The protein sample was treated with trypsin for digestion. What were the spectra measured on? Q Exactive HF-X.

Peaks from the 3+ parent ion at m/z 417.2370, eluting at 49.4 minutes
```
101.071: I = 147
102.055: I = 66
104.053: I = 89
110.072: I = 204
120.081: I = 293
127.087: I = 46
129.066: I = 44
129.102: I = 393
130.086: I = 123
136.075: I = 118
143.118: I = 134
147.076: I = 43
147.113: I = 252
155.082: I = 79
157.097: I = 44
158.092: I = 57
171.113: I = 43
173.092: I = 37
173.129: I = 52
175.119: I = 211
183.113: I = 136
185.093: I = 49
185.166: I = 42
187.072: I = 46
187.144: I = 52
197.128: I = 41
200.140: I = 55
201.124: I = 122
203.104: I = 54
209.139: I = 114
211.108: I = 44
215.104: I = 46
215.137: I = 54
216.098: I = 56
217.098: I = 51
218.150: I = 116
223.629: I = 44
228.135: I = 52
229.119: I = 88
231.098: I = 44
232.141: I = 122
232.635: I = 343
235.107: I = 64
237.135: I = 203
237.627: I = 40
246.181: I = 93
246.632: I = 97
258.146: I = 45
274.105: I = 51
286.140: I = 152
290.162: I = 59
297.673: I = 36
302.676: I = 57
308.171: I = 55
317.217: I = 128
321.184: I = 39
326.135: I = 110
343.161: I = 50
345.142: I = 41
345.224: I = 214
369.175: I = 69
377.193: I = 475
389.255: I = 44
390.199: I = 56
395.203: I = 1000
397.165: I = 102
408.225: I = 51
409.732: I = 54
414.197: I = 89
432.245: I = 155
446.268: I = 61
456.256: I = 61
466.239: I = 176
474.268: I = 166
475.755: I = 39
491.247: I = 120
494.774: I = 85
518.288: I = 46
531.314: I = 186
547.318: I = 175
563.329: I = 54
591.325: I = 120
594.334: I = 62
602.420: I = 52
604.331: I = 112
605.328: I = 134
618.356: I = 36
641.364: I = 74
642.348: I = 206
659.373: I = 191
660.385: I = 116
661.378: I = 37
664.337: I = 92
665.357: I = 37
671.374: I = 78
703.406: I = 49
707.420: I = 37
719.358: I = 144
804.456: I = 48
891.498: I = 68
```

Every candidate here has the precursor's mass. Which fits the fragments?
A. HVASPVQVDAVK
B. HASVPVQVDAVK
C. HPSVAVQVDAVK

Answer: A (HVASPVQVDAVK). Matched ions (b and y): 12 for A, 10 for B and 9 for C.

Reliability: strong, 90%
Peak identities: y1 (147.113), y2 (246.181), y3 (317.217), y4 (432.245), y5 (531.314), y6 (659.373), b2 (237.135), b3 (308.171), b4 (395.203), b5²⁺ (246.632), b6 (591.325), b8²⁺ (409.732), y1-H2O (129.102), y1-NH3 (130.086), y6-H2O (641.364), y6-NH3 (642.348), y6-H2O²⁺ (321.184), b3-H2O (290.162), b4-H2O (377.193), b5-H2O²⁺ (237.627), a2 (209.139), a6 (563.329), int(VAS) (258.146), int(VDA) (286.140), int(QVD) (343.161), int(QVDA) (414.197), immonium Q (101.071), immonium H (110.072)